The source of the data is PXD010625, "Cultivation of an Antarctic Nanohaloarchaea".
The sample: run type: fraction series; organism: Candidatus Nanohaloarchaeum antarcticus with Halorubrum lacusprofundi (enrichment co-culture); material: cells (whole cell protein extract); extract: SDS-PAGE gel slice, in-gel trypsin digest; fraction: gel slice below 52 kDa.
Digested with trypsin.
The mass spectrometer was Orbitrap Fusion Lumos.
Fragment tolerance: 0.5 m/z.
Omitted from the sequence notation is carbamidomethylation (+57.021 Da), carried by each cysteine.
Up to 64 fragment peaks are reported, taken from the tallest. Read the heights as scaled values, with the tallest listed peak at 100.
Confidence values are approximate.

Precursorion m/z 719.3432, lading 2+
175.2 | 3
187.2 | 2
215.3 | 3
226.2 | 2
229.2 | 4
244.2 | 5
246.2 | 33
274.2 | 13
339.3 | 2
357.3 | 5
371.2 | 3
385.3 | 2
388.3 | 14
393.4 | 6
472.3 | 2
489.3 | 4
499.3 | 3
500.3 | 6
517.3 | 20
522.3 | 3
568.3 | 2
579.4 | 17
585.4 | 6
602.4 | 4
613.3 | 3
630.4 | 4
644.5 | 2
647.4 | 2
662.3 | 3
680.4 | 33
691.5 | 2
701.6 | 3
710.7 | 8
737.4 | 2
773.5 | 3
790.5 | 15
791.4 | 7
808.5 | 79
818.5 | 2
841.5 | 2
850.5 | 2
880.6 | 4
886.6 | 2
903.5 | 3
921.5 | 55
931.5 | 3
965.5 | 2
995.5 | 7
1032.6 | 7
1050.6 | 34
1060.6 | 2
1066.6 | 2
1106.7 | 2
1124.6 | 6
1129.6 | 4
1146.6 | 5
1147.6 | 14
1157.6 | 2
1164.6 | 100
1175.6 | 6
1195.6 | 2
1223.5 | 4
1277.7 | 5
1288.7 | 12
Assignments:
175.2	y1+
229.2	y2-NH3+
246.2	y2+ or a2+
274.2	b2+
371.2	b3-NH3+
388.3	b3+
393.4	y3+
489.3	a4+
499.3	b4-H2O+
500.3	b4-NH3+
517.3	b4+
522.3	y4+
579.4	y5+
602.4	a5+
613.3	b5-NH3+
630.4	b5+
662.3	y6-H2O+
680.4	y6+
790.5	y7-H2O+
808.5	y7+
841.5	b7-H2O+
903.5	y8-H2O+
921.5	y8+
1032.6	y9-H2O+
1050.6	y9+
1146.6	y10-H2O+
1147.6	y10-NH3+
1164.6	y10+
1175.6	b10-NH3+
1277.7	y11+
Rank 1: CLNEIQTGEFAR
How sure: almost certain, 99%
Next best: nothing close
Modified residues: only the fixed ones; Precursor mass error: +0.0 ppm; Bonds covered: 10 of 11; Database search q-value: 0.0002; Precursor neutral mass: 1436.672 Da